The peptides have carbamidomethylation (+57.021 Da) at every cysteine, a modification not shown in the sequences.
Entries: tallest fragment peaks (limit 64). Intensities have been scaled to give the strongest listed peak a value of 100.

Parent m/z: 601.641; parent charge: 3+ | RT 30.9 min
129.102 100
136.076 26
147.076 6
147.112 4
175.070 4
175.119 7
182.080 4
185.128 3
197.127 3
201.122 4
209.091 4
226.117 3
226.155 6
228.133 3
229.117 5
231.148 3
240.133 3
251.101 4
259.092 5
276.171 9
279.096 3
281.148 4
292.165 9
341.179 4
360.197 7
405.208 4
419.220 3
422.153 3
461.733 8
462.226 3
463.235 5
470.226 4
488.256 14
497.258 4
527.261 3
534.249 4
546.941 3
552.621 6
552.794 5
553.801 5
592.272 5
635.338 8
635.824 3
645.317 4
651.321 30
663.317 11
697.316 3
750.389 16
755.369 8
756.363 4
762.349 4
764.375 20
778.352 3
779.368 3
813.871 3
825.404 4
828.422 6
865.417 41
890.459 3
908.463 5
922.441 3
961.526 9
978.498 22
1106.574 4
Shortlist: unassigned
Precursor neutral mass: 1801.901 Da

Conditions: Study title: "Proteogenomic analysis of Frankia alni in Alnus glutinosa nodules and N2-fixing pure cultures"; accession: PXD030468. Recorded for this sample: organism: Frankia alni; strain: ACN14a. Proteolysis: trypsin. Data were collected on Q Exactive HF.